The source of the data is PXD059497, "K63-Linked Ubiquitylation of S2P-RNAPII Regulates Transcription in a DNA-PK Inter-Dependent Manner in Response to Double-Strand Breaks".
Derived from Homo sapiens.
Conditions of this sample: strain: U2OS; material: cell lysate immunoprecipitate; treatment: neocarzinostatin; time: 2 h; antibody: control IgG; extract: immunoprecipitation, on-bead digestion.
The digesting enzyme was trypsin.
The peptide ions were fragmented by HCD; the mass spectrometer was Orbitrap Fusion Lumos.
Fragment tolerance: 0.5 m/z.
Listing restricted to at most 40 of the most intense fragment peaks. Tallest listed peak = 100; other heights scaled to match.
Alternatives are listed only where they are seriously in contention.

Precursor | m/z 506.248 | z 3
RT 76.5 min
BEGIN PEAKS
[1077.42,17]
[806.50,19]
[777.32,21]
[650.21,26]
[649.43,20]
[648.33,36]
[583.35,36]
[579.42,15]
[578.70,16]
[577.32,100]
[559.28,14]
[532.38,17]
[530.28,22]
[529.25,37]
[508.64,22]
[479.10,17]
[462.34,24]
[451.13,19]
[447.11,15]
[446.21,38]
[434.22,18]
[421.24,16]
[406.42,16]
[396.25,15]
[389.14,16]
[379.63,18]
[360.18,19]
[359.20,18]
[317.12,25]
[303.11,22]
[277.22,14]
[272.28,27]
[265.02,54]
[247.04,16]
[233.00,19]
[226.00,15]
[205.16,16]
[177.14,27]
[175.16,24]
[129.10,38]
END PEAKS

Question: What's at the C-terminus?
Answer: That is arginine (R).

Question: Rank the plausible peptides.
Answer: EYMGFIQAMSALR
Estimated probability: 99%
Other contenders: none in contention

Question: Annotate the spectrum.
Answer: 175.16 y1; 265.02 a2; 359.20 y3; 389.14 y7++; 446.21 y4; 447.11 y4 isotope; 559.28 y5-H2O; 577.32 y5; 648.33 y6; 649.43 y6 isotope

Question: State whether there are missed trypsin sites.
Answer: It has none.

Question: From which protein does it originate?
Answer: A-kinase anchor protein 17A (AKAP17A, Q02040), residues 223 to 235.

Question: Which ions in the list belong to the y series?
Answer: y1, y3, y4, y5, y6 and y7.